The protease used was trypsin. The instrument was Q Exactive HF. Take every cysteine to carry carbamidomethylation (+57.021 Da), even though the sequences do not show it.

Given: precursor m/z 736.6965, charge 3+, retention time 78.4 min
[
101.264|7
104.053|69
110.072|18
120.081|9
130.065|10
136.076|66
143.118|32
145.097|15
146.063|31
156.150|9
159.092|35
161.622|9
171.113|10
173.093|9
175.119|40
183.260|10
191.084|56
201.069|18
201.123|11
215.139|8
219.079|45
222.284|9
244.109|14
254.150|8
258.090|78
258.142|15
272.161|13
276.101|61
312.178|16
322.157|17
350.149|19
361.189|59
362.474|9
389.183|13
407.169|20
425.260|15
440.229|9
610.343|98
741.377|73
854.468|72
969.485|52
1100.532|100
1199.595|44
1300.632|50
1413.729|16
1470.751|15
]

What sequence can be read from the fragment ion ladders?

Neutral mass 2207.068 Da (precursor m/z 736.6965, 3+).

y-ion series, C-terminus onward, starting at 19.018 (water plus a proton):
y1 175.119: +156.101 = R
y2 312.178: +137.059 = H
y3 425.260: +113.082 = L/I
y5 610.343: +185.083 = a gap that may be A + N, or G + Q (this step gives no order)
y6 741.377: +131.034 = M
y7 854.468: +113.091 = L/I
y8 969.485: +115.017 = D
y9 1100.532: +131.047 = M
y10 1199.595: +99.063 = V
y11 1300.632: +101.037 = T
y12 1413.729: +113.097 = L/I
y13 1470.751: +57.022 = G
MH+ exceeds the last y ion by 737.32, corresponding to an unassigned stretch

b series | from N-terminus | start H+ (1.007):
b2 219.079: +218.072 = a gap that may be A + M(+15.99), or M + S (this step gives no order)
b3 276.101: +57.022 = G
b4 389.183: +113.082 = L/I

The complement of y 1470.751 lies 349.15 from b 389.183: a gap that may be W + Y (this step gives no order)

So far the sequence reads [218.072 Da]GL[349.15 Da]GLTVMDLM[185.083 Da]LHR, with masses in place of the unread parts. Each L may be isoleucine.

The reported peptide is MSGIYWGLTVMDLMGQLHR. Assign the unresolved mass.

218.072 = MS (calculated 218.073)
349.15 = YW (calculated 349.143)
185.083 = GQ (calculated 185.080)
Its calculated mass is 2207.069 Da, and the precursor gives 2207.068.

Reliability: 99%
Marked peaks: 175.119 (y1), 312.178 (y2), 425.260 (y3), 610.343 (y5), 741.377 (y6), 854.468 (y7), 969.485 (y8), 1100.532 (y9), 1199.595 (y10), 1300.632 (y11), 1413.729 (y12), 1470.751 (y13), 219.079 (b2), 276.101 (b3), 389.183 (b4), 201.069 (b2-H2O), 258.090 (b3-H2O), 191.084 (a2), 361.189 (a4), 143.118 (int. GI-CO), 171.113 (int. GI), 201.123 (int. TV), 215.139 (int. LT), 244.109 (int. WG), 254.150 (int. GLT-H2O), 258.142 (int. SGI), 272.161 (int. GLT), 350.149 (int. YW), 407.169 (int. YWG), 104.053 (imm. M), 110.072 (imm. H), 136.076 (imm. Y), 159.092 (imm. W)